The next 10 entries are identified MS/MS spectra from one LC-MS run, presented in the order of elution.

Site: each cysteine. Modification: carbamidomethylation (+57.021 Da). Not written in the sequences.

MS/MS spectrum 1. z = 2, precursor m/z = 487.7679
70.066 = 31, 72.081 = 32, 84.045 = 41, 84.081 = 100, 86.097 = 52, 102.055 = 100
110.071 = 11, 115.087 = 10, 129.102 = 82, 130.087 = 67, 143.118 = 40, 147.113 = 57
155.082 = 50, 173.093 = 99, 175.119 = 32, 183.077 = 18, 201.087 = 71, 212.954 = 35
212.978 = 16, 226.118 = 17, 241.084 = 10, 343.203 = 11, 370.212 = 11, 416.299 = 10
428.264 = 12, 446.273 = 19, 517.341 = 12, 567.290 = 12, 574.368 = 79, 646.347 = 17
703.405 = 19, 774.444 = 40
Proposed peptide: EAAEGTIRK
Confidence in the match: confident
Calculated mass: 973.5193 Da
Precursor mass error: +2.0 ppm
Identified fragments:
147.11  y1
416.30  y3
517.34  y4
574.37  y5
703.41  y6
774.44  y7
201.09  b2
129.10  y1-H2O
130.09  y1-NH3
343.20  y6-H2O++
183.08  b2-H2O
102.06  a1
173.09  a2
428.26  int(GTIR)
84.05  imm E-H2O
84.08  imm K-NH3
86.10  imm L/I

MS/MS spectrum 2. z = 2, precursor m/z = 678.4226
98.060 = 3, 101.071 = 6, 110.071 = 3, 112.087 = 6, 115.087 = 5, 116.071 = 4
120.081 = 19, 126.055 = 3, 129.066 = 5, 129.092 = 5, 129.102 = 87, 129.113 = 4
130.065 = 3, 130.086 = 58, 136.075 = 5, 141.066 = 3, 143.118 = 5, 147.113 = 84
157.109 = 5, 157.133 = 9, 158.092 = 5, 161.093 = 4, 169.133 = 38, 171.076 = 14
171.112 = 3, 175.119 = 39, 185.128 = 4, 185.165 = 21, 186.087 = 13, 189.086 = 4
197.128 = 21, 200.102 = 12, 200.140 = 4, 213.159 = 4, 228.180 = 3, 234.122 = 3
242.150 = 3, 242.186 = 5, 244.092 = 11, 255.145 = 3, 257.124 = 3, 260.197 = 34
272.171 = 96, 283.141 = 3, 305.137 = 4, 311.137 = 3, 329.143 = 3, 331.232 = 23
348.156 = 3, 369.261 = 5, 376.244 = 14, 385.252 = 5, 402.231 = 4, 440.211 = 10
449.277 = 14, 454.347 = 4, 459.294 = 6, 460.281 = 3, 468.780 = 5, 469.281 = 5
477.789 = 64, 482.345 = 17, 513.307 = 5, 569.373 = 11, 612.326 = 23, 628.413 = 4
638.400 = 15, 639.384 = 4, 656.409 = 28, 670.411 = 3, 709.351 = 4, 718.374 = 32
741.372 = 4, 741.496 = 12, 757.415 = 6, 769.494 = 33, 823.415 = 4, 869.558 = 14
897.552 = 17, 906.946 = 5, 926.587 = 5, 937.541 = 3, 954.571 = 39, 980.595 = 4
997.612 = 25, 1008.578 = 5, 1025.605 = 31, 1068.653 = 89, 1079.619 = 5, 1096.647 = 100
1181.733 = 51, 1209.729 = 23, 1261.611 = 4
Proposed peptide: RVLLSSLQGAAIK
Confidence in the match: confident
Calculated mass: 1354.8296 Da
Precursor mass error: +0.7 ppm
Identified fragments:
147.11  y1
260.20  y2
331.23  y3
459.29  y5
369.26  b3
482.35  b4
569.37  b5
656.41  b6
769.49  b7
385.25  b7++
897.55  b8
449.28  b8++
954.57  b9
477.79  b9++
1025.61  b10
513.31  b10++
1096.65  b11
1209.73  b12
129.10  y1-H2O
130.09  y1-NH3
242.19  y2-H2O
1181.73  y12-H2O
638.40  b6-H2O
639.38  b6-NH3
376.24  b7-H2O++
937.54  b9-NH3
468.78  b9-H2O++
469.28  b9-NH3++
1008.58  b10-NH3
1079.62  b11-NH3
129.11  a1
228.18  a2
454.35  a4
628.41  a6
741.50  a7
869.56  a8
997.61  a10
1068.65  a11
129.07  int(GA)
157.13  int(AI-CO)
158.09  int(QG-CO)
185.13  int(AI)
185.17  int(VL-CO)
186.09  int(QG)
200.10  int(GAA)
213.16  int(VL)
242.15  int(LQ)
257.12  int(QGA)
101.07  imm Q
112.09  imm R-NH3

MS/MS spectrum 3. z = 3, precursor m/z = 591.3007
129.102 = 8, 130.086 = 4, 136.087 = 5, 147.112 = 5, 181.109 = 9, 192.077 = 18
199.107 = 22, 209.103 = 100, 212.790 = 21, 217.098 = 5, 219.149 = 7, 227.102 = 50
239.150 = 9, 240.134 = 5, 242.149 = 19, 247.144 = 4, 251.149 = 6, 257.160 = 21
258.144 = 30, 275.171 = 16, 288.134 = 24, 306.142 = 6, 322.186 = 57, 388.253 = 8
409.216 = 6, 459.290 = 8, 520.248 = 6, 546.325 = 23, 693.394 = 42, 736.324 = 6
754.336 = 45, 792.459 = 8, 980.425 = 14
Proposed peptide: AHVSETDPEIFSAIQK
Confidence in the match: fairly confident
Calculated mass: 1770.8788 Da
Precursor mass error: +0.8 ppm
Identified fragments:
147.11  y1
275.17  y2
388.25  y3
459.29  y4
546.33  y5
693.39  y6
209.10  b2
129.10  y1-H2O
130.09  y1-NH3
257.16  y2-H2O
258.14  y2-NH3
181.11  a2
288.13  int(FSA-H2O)
306.14  int(FSA)

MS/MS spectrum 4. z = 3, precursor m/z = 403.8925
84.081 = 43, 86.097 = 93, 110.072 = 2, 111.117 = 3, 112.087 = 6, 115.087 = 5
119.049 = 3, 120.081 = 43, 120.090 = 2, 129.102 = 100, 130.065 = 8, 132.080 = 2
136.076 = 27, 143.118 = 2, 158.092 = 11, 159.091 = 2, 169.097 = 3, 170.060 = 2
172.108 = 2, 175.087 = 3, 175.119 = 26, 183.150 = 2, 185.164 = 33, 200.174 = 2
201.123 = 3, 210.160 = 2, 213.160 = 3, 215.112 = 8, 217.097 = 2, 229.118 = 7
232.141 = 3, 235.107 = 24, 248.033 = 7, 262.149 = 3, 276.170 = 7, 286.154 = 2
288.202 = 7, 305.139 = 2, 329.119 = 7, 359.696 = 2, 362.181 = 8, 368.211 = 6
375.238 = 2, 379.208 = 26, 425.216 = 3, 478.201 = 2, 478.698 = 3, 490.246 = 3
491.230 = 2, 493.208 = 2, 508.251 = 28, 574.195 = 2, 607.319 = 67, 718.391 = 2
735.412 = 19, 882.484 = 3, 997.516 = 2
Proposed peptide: LVDFKVEFGR
Confidence in the match: confident
Calculated mass: 1208.6554 Da
Precursor mass error: +0.3 ppm
Identified fragments:
175.12  y1
232.14  y2
379.21  y3
508.25  y4
607.32  y5
735.41  y6
368.21  y6++
882.48  y7
997.52  y8
213.16  b2
158.09  y1-NH3
215.11  y2-NH3
362.18  y3-NH3
490.25  y4-H2O
491.23  y4-NH3
718.39  y6-NH3
359.70  y6-NH3++
185.16  a2
201.12  int(VE-CO)
229.12  int(VE)
276.17  int(FK)
375.24  int(FKV)
84.08  imm K-NH3
86.10  imm L/I
112.09  imm R-NH3
120.08  imm F

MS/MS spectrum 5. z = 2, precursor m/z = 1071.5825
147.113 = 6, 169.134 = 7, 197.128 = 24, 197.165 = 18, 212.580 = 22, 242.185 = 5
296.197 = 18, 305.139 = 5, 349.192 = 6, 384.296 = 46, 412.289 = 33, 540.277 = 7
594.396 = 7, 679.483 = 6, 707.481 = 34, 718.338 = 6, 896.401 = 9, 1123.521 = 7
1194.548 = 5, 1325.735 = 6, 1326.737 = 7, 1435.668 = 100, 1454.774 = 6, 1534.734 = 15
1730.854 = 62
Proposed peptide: KLGIPVVPGSAGAVTSETEAMK
Confidence in the match: fairly confident
Calculated mass: 2141.1402 Da
Precursor mass error: +4.8 ppm
Identified fragments:
147.11  y1
349.19  y3
896.40  y8
1123.52  y11
1194.55  y12
1435.67  y15
718.34  y15++
1534.73  y16
1730.85  y18
242.19  b2
412.29  b4
707.48  b7
384.30  a4
679.48  a7
169.13  int(PV-CO)
197.13  int(PV)
296.20  int(PVV)

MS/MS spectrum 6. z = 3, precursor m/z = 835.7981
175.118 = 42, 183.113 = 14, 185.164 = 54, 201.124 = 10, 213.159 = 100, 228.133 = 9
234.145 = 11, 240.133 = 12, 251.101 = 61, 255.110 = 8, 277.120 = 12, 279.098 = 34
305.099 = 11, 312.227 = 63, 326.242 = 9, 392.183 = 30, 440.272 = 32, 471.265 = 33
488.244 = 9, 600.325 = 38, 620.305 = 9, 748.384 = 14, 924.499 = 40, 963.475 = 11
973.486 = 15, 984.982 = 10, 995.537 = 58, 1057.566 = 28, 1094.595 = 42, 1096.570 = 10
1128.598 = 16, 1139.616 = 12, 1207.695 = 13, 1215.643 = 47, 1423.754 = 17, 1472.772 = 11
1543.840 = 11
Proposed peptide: LVVLINGGSASASEIVAGALQDHKR
Confidence in the match: fairly confident
Calculated mass: 2504.3711 Da
Precursor mass error: +0.6 ppm
Identified fragments:
175.12  y1
440.27  y3
924.50  y8
995.54  y9
1094.60  y10
1207.70  y11
1423.75  y13
213.16  b2
312.23  b3
185.16  a2
228.13  int(IN)
326.24  int(VLI)

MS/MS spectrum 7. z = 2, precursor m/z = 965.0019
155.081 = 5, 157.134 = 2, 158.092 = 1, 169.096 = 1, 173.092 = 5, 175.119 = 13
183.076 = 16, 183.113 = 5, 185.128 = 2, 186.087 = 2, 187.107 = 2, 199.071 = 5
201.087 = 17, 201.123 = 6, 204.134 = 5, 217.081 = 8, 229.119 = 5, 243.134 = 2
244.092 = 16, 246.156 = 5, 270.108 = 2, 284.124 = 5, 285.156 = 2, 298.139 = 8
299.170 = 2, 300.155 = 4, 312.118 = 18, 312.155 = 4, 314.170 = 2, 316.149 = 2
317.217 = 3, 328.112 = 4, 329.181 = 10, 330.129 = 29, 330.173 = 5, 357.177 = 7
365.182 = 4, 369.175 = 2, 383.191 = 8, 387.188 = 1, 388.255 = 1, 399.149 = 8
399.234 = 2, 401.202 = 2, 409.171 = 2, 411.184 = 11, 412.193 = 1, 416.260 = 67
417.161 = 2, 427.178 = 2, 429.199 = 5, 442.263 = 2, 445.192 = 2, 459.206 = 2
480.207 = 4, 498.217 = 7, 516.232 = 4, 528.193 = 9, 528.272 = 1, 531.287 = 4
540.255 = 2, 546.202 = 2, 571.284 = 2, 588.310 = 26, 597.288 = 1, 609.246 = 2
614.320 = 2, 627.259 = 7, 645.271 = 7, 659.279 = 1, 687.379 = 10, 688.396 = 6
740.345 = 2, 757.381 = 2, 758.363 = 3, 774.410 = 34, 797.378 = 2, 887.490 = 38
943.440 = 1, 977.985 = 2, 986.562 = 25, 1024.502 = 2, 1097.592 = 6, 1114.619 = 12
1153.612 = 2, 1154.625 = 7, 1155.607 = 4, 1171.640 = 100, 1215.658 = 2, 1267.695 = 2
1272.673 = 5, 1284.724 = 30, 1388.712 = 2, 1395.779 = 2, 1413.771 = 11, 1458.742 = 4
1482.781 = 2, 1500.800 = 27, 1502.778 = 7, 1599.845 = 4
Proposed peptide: EAEVSEIGQVLSVGDGIAR
Confidence in the match: confident
Calculated mass: 1927.9851 Da
Precursor mass error: +2.2 ppm
Identified fragments:
175.12  y1
246.16  y2
416.26  y4
531.29  y5
588.31  y6
687.38  y7
774.41  y8
887.49  y9
986.56  y10
1114.62  y11
1171.64  y12
1284.72  y13
1413.77  y14
1500.80  y15
201.09  b2
330.13  b3
429.20  b4
516.23  b5
645.27  b6
758.36  b7
943.44  b9
158.09  y1-NH3
399.23  y4-NH3
571.28  y6-NH3
757.38  y8-NH3
1097.59  y11-NH3
1154.63  y12-NH3
1267.70  y13-NH3
1482.78  y15-H2O
183.08  b2-H2O
312.12  b3-H2O
411.18  b4-H2O
498.22  b5-H2O
627.26  b6-H2O
740.35  b7-H2O
1024.50  b10-H2O
173.09  a2
401.20  a4
157.13  int(IA-CO)
169.10  int(VS-H2O)
183.11  int(LS-H2O)
185.13  int(IA)
186.09  int(GQ)
187.11  int(VS)
199.07  int(SE-H2O)
201.12  int(LS)
217.08  int(SE)
229.12  int(EV)
243.13  int(EI)
285.16  int(GQV)
298.14  int(EVS-H2O)
299.17  int(IGQ)
300.16  int(AEV)
316.15  int(EVS)
387.19  int(AEVS)
445.19  int(EVSE)
Likely interfering peptide: AGDIIADGPSTELGELALGK [z=2] - y2 204.13, b3 244.09, y3 317.22, b4 357.18, y4 388.26

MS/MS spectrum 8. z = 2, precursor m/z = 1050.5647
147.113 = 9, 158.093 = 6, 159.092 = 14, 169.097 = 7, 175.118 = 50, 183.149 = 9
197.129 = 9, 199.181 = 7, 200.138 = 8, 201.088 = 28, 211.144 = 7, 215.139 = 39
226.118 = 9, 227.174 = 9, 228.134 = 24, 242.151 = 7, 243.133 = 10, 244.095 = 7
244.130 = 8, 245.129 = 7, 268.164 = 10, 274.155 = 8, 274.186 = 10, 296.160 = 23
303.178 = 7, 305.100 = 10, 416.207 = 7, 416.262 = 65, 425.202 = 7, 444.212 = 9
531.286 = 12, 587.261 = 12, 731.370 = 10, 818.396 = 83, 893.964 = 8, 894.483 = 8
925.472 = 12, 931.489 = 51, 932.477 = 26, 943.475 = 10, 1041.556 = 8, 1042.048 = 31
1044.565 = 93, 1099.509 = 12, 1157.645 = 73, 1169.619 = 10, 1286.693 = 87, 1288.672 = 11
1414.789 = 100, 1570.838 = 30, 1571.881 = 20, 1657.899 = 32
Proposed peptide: ELAESGVKEILISAEDLAGR
Confidence in the match: confident
Calculated mass: 2099.1110 Da
Precursor mass error: +1.8 ppm
Identified fragments:
175.12  y1
303.18  y3
416.26  y4
531.29  y5
731.37  y7
818.40  y8
931.49  y9
1044.57  y10
1157.65  y11
1286.69  y12
1414.79  y13
1657.90  y16
893.96  y17++
243.13  b2
587.26  b6
943.48  b9
1169.62  b11
158.09  y1-NH3
296.16  b3-H2O
425.20  b4-H2O
925.47  b9-H2O
215.14  a2
1041.56  p-H2O++
1042.05  p-NH3++
199.18  int(IL-CO)
201.09  int(AE)
226.12  int(SGV-H2O)
227.17  int(IL)
242.15  int(LAG)
244.13  int(SGV)

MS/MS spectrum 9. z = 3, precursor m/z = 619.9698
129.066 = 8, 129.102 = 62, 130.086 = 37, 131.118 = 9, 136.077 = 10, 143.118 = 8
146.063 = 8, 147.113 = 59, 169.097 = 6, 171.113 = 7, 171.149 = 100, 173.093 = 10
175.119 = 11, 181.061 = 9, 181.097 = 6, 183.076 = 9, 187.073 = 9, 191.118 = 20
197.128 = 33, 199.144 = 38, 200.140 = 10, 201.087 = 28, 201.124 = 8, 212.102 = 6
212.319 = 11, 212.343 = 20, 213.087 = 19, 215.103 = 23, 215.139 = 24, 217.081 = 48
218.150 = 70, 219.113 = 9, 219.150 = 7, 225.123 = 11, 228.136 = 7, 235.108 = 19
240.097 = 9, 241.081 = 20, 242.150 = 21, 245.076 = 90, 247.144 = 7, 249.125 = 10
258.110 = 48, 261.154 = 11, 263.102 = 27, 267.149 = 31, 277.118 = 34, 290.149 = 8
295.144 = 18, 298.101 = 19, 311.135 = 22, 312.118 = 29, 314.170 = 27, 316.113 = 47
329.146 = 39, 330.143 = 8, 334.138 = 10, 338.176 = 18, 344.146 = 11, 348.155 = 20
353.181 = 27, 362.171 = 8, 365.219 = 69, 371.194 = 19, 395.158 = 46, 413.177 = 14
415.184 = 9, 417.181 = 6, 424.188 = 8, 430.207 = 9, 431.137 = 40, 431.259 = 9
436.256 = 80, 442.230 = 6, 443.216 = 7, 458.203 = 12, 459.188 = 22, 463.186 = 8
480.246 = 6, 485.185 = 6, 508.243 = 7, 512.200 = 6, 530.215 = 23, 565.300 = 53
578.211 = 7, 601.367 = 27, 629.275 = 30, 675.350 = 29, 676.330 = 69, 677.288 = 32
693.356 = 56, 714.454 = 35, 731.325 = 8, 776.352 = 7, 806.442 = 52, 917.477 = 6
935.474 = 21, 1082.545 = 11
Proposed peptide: VVDEADFFEIQEAFAK
Confidence in the match: confident
Calculated mass: 1856.8832 Da
Precursor mass error: +2.3 ppm
Identified fragments:
147.11  y1
218.15  y2
365.22  y3
436.26  y4
565.30  y5
693.36  y6
806.44  y7
935.47  y8
1082.55  y9
199.14  b2
314.17  b3
443.22  b4
629.28  b6
776.35  b7
129.10  y1-H2O
130.09  y1-NH3
200.14  y2-H2O
201.12  y2-NH3
675.35  y6-H2O
676.33  y6-NH3
338.18  y6-H2O++
917.48  y8-H2O
171.15  a2
290.15  int(AFA)
298.10  int(DEA-H2O)
311.14  int(QEA-H2O)
316.11  int(DEA)
329.15  int(QEA)
330.14  int(EAF-H2O)
334.14  int(ADF)
344.15  int(VDE)
348.16  int(EAF)
353.18  int(EIQ-H2O)
371.19  int(EIQ)
415.18  int(VDEA)
424.19  int(FFE)
442.23  int(IQEA)
463.19  int(EADF)

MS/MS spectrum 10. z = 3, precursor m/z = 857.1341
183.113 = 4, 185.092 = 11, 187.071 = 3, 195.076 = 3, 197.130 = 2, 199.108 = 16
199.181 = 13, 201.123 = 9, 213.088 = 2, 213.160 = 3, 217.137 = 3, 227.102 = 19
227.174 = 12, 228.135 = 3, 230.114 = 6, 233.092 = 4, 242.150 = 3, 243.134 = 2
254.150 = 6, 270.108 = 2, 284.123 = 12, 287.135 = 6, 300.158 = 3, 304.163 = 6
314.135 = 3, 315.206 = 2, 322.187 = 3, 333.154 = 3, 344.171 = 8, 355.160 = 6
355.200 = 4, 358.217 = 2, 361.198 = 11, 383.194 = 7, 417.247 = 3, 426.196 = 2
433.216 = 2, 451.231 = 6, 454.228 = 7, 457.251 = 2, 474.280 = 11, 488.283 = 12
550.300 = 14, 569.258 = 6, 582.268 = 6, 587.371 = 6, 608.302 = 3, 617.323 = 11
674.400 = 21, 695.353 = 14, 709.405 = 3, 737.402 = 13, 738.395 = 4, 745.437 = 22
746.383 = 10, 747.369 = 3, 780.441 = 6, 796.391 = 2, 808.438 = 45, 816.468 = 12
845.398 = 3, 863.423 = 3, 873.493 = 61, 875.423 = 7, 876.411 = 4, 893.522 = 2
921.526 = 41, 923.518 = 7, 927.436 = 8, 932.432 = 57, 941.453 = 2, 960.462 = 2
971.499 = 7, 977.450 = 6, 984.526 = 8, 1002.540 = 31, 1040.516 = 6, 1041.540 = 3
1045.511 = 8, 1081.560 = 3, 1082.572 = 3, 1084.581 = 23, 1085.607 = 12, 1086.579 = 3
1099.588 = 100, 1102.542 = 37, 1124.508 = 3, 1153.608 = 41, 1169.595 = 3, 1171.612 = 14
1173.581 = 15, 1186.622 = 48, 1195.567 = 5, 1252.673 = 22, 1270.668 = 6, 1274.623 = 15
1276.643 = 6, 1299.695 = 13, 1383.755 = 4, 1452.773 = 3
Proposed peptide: ILMLEHAIYSVISPEGAASIIWR
Confidence in the match: confident
Calculated mass: 2568.3774 Da
Precursor mass error: +1.2 ppm
Identified fragments:
361.20  y2
474.28  y3
587.37  y4
674.40  y5
745.44  y6
816.47  y7
873.49  y8
1002.54  y9
1099.59  y10
550.30  y10++
1186.62  y11
1299.70  y12
227.17  b2
358.22  b3
737.40  b6
808.44  b7
921.53  b8
1084.58  b9
1171.61  b10
1270.67  b11
1383.76  b12
344.17  y2-NH3
457.25  y3-NH3
984.53  y9-H2O
1081.56  y10-H2O
1082.57  y10-NH3
1169.60  y11-NH3
1041.54  y19-NH3++
1153.61  b10-H2O
1252.67  b11-H2O
1452.77  b13-H2O
199.18  a2
709.41  a6
780.44  a7
893.52  a8
183.11  int(IS-H2O)
185.09  int(SP)
187.07  int(EG)
199.11  int(PE-CO)
201.12  int(IS)
213.16  int(VI)
227.10  int(PE)
230.11  int(AAS)
243.13  int(LE)
284.12  int(PEG)
287.14  int(GAAS)
314.14  int(SPE)
322.19  int(HAI)
355.16  int(PEGA)
426.20  int(PEGAA)
451.23  int(LEHA)

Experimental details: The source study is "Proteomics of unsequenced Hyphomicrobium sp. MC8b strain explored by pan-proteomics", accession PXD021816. Sample: Hyphomicrobium sp. MC8b. Experimental condition: strain: MC8b; material: cells; medium: mineral minimal medium; time: exponential phase; genome: PRJEB40967. Digestion protease: trypsin. Instrument = Q Exactive HF.